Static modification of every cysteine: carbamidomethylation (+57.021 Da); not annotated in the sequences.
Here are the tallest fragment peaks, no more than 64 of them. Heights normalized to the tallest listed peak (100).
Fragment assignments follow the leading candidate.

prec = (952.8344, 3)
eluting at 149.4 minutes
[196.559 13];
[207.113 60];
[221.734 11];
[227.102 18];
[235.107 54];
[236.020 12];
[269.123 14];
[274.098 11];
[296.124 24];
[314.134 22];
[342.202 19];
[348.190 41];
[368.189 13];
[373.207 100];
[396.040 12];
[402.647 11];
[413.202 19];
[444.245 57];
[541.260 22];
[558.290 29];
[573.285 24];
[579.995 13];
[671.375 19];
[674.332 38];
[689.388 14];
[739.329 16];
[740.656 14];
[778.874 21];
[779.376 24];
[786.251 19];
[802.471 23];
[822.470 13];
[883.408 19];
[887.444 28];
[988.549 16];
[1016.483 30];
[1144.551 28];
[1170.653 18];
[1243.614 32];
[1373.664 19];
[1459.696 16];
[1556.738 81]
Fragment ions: 207.11 a2 | 227.10 int PE | 235.11 b2 | 296.12 int PSE-H2O | 314.13 int PSE | 342.20 int LLD | 348.19 b3 | 373.21 y3 | 413.20 int PSEV | 444.25 y4 | 541.26 int PSEVQ | 558.29 b5-H2O | 573.29 y5 | 671.38 b6-H2O | 674.33 y6 | 689.39 b6 | 778.87 y14²⁺ | 779.38 y14²⁺+i | 802.47 b7 | 887.44 y8 | 1016.48 y9 | 1144.55 y10 | 1243.61 y11 | 1459.70 y13 | 1556.74 y14
Suggested sequence: SFLLDLLNATVIPSEVQENVTEAPEK
Conf.: 0.99
Next best: none
PTMs: none; Formula: C127H206N30O44; From protein: RNA helicase (LOC115587515, A0A671TVN7); Species: Sparus aurata

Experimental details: Sample source (organism): Sparus aurata. Sample details: material: liver; trial: net handling; time: 45 days. Protein cleavage by trypsin. Data acquired on Q Exactive.